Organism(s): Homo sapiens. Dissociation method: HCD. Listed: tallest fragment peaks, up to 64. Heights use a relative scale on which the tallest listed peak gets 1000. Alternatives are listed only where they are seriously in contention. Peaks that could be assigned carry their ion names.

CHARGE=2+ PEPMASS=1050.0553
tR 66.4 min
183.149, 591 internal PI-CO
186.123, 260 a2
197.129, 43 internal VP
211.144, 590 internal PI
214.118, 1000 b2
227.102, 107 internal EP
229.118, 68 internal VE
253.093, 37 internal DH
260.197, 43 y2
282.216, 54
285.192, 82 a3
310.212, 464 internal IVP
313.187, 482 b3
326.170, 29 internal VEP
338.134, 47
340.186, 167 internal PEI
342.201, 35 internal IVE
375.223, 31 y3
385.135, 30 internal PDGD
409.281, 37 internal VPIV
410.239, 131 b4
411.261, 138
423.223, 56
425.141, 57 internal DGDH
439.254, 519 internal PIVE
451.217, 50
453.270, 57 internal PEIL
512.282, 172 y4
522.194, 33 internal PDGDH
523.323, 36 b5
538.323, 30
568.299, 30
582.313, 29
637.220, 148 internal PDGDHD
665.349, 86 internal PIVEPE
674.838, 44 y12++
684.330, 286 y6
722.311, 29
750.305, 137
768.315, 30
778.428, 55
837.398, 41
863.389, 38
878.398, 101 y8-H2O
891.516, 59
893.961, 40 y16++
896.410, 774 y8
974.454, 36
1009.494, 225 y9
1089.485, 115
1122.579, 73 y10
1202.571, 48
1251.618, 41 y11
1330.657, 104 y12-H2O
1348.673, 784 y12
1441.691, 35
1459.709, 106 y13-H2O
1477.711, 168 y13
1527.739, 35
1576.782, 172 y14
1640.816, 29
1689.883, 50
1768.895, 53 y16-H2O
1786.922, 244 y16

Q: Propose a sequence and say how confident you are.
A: [Carbamyl]-GIVPIVEPEILPDGDHDLK (almost certain, 99%)

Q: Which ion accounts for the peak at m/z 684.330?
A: mz=684.330; ion=y6; description=the last 6 residues (GDHDLK), charge 1+

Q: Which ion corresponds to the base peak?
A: For m/z 214.118, the assignment is b2: the first 2 residues (GI), charge 1+.